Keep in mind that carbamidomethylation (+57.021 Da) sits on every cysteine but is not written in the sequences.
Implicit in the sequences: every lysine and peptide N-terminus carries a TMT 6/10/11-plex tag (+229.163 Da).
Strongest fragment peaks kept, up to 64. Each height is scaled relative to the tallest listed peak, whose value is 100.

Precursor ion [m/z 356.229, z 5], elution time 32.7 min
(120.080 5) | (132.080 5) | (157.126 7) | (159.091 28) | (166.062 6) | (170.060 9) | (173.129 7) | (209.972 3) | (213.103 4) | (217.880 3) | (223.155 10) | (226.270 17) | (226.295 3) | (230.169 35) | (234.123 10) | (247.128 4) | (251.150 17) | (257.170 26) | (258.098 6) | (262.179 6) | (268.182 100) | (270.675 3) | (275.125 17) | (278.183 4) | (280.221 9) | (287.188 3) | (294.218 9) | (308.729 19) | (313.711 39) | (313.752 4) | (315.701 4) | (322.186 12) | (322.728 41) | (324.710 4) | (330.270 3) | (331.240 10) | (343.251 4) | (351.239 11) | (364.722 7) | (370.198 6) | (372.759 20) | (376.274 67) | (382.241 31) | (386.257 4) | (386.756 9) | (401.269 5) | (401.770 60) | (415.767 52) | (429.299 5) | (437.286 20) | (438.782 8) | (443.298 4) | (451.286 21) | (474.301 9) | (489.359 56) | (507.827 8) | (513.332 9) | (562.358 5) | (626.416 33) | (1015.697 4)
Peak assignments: 376.274 (y1 +K); 489.359 (y2 +L); 626.416 (y3 +H); 313.711 (y3 2+); 382.241 (y4 2+ +H); 438.782 (y5 2+ +L); 474.301 (y6 2+ +A); 294.218 (b1 2+ +K); 322.728 (b2 2+ +G); 415.767 (b3 2+ +W); 451.286 (b4 2+ +A); 507.827 (b5 2+ +L); 223.155 (int(LH-CO)); 247.128 (int(HH-CO)); 251.150 (int(LH)); 275.125 (int(HH)); 322.186 (int(ALH)); 159.091 (imm. W); 230.169 (tag ion)
Top candidate: KGWALHHLK - 99%
Modified residues: only the fixed ones
Calculated monoisotopic mass: 1776.1131 Da
Explained intensity: 52%
Organism: Homo sapiens
Residues the ladder does not order: none

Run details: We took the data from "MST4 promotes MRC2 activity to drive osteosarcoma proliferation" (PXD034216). The sample under study is from Homo sapiens. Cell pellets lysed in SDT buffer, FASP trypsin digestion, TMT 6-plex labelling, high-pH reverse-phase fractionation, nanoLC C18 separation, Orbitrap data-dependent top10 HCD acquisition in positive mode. The sample: strain: SaOS-2; material: osteosarcoma cells; tmt mix: MST4 overexpression and empty vector control, three replicates each. Protein digestion was performed with trypsin. Fragment spectra were generated by HCD and measured on Orbitrap Fusion.